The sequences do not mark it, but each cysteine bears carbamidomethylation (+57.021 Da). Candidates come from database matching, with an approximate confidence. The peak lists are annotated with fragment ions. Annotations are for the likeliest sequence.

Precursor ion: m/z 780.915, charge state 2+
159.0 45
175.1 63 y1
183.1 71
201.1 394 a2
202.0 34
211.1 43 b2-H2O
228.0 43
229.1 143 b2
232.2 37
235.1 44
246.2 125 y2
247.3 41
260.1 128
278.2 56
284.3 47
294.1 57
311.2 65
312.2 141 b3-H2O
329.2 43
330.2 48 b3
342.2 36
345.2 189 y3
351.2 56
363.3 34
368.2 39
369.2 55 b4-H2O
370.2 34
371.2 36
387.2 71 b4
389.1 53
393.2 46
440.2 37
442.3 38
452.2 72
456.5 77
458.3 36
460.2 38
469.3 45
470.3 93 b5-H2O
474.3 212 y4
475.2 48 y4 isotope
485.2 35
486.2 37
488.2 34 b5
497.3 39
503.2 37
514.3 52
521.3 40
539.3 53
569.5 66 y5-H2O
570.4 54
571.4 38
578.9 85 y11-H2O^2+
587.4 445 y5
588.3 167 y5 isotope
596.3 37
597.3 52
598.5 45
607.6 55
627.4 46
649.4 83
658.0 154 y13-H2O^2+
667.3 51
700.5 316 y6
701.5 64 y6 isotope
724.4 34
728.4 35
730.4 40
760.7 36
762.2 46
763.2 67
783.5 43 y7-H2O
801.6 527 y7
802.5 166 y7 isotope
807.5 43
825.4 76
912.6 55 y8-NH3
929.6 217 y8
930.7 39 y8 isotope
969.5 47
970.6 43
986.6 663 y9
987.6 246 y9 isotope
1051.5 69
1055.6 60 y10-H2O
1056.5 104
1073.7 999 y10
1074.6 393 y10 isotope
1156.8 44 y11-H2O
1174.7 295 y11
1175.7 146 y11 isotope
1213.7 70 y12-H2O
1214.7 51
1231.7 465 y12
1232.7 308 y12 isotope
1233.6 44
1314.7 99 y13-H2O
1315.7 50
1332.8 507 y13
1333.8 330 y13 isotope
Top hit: EVTGTSGQTILEVAR - 99%
PTMs: none | Elemental formula: C65H113N19O25 | Calculated mass: 1559.8155 Da | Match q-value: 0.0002 | Neutral mass: 1559.815 Da | Order not fixed by the main ion series: E1-V2

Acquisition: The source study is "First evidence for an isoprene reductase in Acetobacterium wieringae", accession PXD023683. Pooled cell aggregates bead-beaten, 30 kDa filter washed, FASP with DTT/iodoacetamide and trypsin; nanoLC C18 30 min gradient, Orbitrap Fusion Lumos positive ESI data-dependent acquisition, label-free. Conditions of this sample: organism: enrichment culture (Acetobacterium wieringae and Comamonas sp.); material: cells; medium: H2/bicarbonate minimal medium; treatment: isoprene; time: 10 days. Digestion protease: trypsin. Instrument: Orbitrap Fusion Lumos, HCD. The fragment scans are low resolution (about ±0.5 m/z).